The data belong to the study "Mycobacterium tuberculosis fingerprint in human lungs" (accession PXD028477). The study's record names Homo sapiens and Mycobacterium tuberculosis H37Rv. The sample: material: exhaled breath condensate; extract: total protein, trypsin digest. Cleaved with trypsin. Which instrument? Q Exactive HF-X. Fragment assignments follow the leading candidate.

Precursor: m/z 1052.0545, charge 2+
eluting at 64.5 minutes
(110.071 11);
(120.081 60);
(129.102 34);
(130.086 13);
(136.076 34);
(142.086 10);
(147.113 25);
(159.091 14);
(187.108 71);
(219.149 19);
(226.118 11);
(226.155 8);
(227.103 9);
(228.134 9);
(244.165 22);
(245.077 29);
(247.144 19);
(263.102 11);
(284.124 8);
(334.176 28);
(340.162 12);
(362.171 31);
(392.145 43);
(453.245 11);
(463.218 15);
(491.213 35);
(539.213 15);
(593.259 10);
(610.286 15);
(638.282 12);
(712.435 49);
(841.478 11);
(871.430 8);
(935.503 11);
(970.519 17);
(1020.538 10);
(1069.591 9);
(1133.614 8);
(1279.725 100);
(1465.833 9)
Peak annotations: 147.113 (y1 +K), 712.435 (y6), 841.478 (y7 +E), 970.519 (y8 +E), 1069.591 (y9 +V), 1279.725 (y11 +PL), 1465.833 (y12 +K[Carboxymethyl]), 247.144 (b2 +VF), 362.171 (b3 +D), 491.213 (b4 +E), 638.282 (b5 +F), 129.102 (y1-H2O), 130.086 (y1-NH3), 219.149 (a2), 334.176 (a3), 463.218 (a4), 610.286 (a5), 226.118 (int PQ), 227.103 (int EP), 228.134 (int NL), 245.077 (int DE), 263.102 (int FD), 340.162 (int PQN), 392.145 (int FDE), 453.245 (int PQNL), 539.213 (int FDEF), 120.081 (Imm-F)
Best match: VFDEFK[Carboxymethyl]PLVEEPQNLIK - 0.75
Neutral mass: 2102.094 Da